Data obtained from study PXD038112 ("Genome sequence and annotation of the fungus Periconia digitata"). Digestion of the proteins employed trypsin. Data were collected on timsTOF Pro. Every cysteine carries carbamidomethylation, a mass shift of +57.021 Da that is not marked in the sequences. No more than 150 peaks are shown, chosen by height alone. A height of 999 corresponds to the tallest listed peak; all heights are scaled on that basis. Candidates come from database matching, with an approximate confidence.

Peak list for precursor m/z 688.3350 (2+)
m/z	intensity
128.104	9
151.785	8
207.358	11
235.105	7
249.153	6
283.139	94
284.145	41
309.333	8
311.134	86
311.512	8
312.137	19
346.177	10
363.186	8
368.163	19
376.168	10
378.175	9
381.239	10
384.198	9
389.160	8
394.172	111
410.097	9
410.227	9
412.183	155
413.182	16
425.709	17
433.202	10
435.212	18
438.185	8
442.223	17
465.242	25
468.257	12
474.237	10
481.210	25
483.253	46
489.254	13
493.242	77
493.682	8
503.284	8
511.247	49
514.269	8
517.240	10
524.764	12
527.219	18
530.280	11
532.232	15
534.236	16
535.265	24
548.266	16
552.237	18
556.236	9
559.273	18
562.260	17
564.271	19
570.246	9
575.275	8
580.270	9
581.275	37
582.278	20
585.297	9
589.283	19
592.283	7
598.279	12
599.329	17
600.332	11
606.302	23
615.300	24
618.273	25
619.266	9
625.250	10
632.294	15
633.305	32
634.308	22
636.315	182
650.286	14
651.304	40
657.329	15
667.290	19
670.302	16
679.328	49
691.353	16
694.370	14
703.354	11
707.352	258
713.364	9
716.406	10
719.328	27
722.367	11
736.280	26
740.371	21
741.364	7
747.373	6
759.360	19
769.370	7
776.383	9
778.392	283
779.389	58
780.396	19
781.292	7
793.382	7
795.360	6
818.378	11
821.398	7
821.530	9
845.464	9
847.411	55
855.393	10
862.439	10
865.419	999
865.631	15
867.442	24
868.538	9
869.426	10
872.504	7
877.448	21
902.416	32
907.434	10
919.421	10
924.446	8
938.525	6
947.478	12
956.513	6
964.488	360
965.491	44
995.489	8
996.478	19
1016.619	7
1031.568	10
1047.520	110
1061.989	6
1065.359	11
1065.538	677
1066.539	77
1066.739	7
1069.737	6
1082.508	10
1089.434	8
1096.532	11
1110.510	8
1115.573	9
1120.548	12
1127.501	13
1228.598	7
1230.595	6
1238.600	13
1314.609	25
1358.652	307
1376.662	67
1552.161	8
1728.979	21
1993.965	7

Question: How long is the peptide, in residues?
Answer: A total of 13 residues.

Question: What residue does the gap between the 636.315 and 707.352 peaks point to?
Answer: A difference of 71.037 is observed; it matches alanine (A), residue mass 71.037.

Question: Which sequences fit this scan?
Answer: FYTVSAATTADTK
Confidence in the match: 99%
Other contenders: none found

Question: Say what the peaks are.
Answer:
283.139 → a2
284.145 → a2 isotope
311.134 → b2
312.137 → b2 isotope
363.186 → y3
394.172 → b3-H2O
412.183 → b3
474.237 → y10-NH3++
483.253 → a4
493.242 → b4-H2O
511.247 → b4
524.764 → y11-NH3++
535.265 → y5
580.270 → b5-H2O
598.279 → b5
606.302 → y12-NH3++
636.315 → y6
651.304 → b6-H2O
679.328 → prec-H2O++
707.352 → y7
740.371 → b7
778.392 → y8
779.389 → y8 isotope
780.396 → y8 2nd isotope
847.411 → y9-H2O
865.419 → y9
924.446 → b9-H2O
947.478 → y10-NH3
964.488 → y10
965.491 → y10 isotope
995.489 → b10-H2O
1047.520 → y11-H2O
1065.538 → y11
1066.539 → y11 isotope
1110.510 → b11-H2O
1228.598 → y12

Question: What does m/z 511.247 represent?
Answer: m/z 511.247 corresponds to b4, i.e. the first 4 residues (FYTV), charge 1+.

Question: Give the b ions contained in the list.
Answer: b2, b3, b4, b5 and b7.

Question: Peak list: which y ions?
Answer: y3, y5, y6, y7, y8, y9, y10, y11 and y12.